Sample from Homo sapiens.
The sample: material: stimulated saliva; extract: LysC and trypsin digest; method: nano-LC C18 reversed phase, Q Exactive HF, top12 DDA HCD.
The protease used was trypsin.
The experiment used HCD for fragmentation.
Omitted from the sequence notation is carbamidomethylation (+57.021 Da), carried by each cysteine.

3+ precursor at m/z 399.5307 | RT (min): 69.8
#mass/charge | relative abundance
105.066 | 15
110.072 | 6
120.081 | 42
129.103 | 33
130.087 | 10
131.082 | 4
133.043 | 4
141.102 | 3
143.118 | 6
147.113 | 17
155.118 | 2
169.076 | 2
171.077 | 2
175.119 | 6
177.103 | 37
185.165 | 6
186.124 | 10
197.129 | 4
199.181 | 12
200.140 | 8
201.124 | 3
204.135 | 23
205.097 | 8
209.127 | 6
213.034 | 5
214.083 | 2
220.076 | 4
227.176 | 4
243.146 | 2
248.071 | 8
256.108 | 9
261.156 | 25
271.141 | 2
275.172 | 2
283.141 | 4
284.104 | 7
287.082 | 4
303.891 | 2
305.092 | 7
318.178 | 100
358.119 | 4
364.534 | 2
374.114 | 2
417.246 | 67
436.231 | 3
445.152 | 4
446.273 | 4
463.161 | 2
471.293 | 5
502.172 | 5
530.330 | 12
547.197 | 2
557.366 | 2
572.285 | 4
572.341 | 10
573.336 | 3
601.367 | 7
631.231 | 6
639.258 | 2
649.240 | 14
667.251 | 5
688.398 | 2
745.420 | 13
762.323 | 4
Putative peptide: GFSCGSAIVGGGK
Confidence in the match: near certain
Modified residues: only the fixed ones
Calculated monoisotopic mass: 1195.5656 Da
Precursor error: +3.9 ppm
Matched intensity: 74%
Source protein: Keratin, type II cytoskeletal 4 (KRT4, P19013)
Species: Homo sapiens
Order taken from the database: G1-F2, S3-C4
Assignments:
m/z 147.11: y1
m/z 204.14: y2
m/z 261.16: y3
m/z 131.08: y3(2+)
m/z 318.18: y4
m/z 417.25: y5
m/z 209.13: y5(2+)
m/z 530.33: y6
m/z 601.37: y7
m/z 688.40: y8
m/z 745.42: y9
m/z 205.10: b2
m/z 667.25: b7
m/z 129.10: y1-18
m/z 130.09: y1-17
m/z 186.12: y2-18
m/z 243.15: y3-18
m/z 649.24: b7-18
m/z 762.32: b8-18
m/z 177.10: a2
m/z 639.26: a7
m/z 220.08: internal SC-28
m/z 248.07: internal SC
m/z 271.14: internal VGGG
m/z 287.08: internal SCG-18
m/z 305.09: internal SCG
m/z 120.08: F immonium
m/z 133.04: C(cam) immonium